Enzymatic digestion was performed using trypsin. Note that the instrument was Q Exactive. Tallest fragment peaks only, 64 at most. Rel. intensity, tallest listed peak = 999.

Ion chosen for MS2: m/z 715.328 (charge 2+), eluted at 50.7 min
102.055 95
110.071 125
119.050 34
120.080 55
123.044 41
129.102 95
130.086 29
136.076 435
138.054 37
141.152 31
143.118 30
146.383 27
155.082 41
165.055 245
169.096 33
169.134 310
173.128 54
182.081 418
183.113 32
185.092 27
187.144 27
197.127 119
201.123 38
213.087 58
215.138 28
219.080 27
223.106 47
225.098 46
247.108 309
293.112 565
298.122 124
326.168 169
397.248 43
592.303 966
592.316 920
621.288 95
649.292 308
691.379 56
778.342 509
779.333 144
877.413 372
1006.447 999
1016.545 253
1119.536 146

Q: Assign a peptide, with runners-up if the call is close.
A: [Gln->pyro-Glu]-QVSVDHEVEIEY, near certain, 99%

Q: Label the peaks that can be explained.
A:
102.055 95 Imm-E
110.071 125 Imm-H
119.050 34 ?
120.080 55 ?
123.044 41 ?
129.102 95 ?
130.086 29 ?
136.076 435 Imm-Y
138.054 37 ?
141.152 31 ?
143.118 30 ?
146.383 27 ?
155.082 41 ?
165.055 245 ?
169.096 33 ?
169.134 310 ?
173.128 54 ?
182.081 418 y1
183.113 32 a2
185.092 27 ?
187.144 27 ?
197.127 119 ?
201.123 38 ?
213.087 58 ?
215.138 28 ?
219.080 27 ?
223.106 47 ?
225.098 46 ?
247.108 309 ?
293.112 565 y2-H2O
298.122 124 ?
326.168 169 ?
397.248 43 ?
592.303 966 ?
592.316 920 ?
621.288 95 ?
649.292 308 b6
691.379 56 ?
778.342 509 b7
779.333 144 ?
877.413 372 b8
1006.447 999 b9
1016.545 253 ?
1119.536 146 b10

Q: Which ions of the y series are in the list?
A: y1.

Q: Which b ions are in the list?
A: b6, b7, b8, b9 and b10.

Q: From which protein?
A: Fibrinogen gamma chain (Fgg, Q3UER8), residues 432 to 443.

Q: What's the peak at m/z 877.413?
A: The peak at m/z 877.413 is the ion b8, which here means the first 8 residues (QVSVDHEV), charge 1+.